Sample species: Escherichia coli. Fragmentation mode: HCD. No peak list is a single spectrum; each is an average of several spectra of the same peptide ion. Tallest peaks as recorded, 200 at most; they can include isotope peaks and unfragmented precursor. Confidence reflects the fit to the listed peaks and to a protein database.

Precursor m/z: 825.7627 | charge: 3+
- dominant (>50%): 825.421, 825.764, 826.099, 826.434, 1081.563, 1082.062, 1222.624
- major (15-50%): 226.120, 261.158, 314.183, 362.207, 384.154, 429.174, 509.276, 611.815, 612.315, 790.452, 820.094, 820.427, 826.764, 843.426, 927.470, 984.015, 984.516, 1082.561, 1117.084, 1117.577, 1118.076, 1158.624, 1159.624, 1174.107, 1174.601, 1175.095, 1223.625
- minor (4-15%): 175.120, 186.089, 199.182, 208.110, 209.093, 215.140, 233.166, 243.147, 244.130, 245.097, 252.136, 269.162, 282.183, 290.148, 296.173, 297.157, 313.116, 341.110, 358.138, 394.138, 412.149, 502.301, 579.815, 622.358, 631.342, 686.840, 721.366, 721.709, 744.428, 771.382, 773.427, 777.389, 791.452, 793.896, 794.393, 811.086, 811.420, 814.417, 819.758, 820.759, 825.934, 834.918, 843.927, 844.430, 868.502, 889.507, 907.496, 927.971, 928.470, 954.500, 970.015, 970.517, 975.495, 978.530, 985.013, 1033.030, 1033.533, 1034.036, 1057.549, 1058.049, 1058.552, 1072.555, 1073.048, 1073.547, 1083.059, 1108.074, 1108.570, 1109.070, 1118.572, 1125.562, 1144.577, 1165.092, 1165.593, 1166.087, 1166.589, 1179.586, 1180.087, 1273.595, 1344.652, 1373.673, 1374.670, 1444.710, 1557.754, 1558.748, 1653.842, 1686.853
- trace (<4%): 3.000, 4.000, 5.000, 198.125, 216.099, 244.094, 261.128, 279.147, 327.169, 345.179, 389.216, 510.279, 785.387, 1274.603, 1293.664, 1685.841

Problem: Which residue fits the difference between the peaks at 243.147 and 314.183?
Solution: Measured gap 71.036 versus residue mass 71.037: a match to alanine (A).

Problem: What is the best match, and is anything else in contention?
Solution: KNAPGTMMILRDEEVPALFTNK (99%)

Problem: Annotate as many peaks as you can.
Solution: internal NA at 186.089 | internal TN at 216.099 | b2-17 at 226.120 | b2 at 243.147 | y2-17 at 244.130 | y2 at 261.158 | internal PAL at 282.183 | b3-18 at 296.173 | b3-17 at 297.157 | b3 at 314.183 | internal APGT at 327.169 | y3-17 at 345.179 | y3 at 362.207 | y4 at 509.276 | y4 isotope at 510.279 | y5 at 622.358 | y19^3 at 721.366 | y19^3 isotope at 721.709 | y7-17 at 773.427 | b14-17^2 at 785.387 | y7 at 790.452 | y7 isotope at 791.452 | b14^2 at 793.896 | b14^2 isotope at 794.393 | parent-18^3 at 819.758 | parent-17^3 at 820.094 | parent-17^3 isotope at 820.427 | parent-17^3 2nd isotope at 820.759 | parent^3 at 825.764 | parent^3 isotope at 826.099 | parent^3 2nd isotope at 826.434 | parent^3 3rd isotope at 826.764 | b15-17^2 at 834.918 | b15^2 at 843.426 | b15^2 isotope at 843.927 | b15^2 2nd isotope at 844.430 | y8 at 889.507 | b17^2 at 927.470 | b17^2 isotope at 927.971 | b17^2 2nd isotope at 928.470 | b18-17^2 at 975.495 | b18^2 at 984.015 | b18^2 isotope at 984.516 | b18^2 2nd isotope at 985.013 | y18^2 at 1033.030 | y18^2 isotope at 1033.533 | y18^2 2nd isotope at 1034.036 | b10 at 1057.549 | b10 isotope at 1058.552 | y19-18^2 at 1072.555 | y19-18^2 isotope at 1073.048 | y19-18^2 2nd isotope at 1073.547 | y19^2 at 1081.563 | y19^2 isotope at 1082.062 | y19^2 2nd isotope at 1082.561 | y19^2 3rd isotope at 1083.059 | b20^2 at 1108.074 | b20^2 isotope at 1108.570 | b20^2 2nd isotope at 1109.070 | y20^2 at 1117.084 | y20^2 isotope at 1117.577 | y20^2 2nd isotope at 1118.076 | y20^2 3rd isotope at 1118.572 | b21^2 at 1165.092 | y21-17^2 at 1165.593 | y21-17^2 isotope at 1166.087 | y21-17^2 2nd isotope at 1166.589 | y21^2 at 1174.107 | y21^2 isotope at 1174.601 | y21^2 2nd isotope at 1175.095 | b15 at 1685.841 | b15 isotope at 1686.853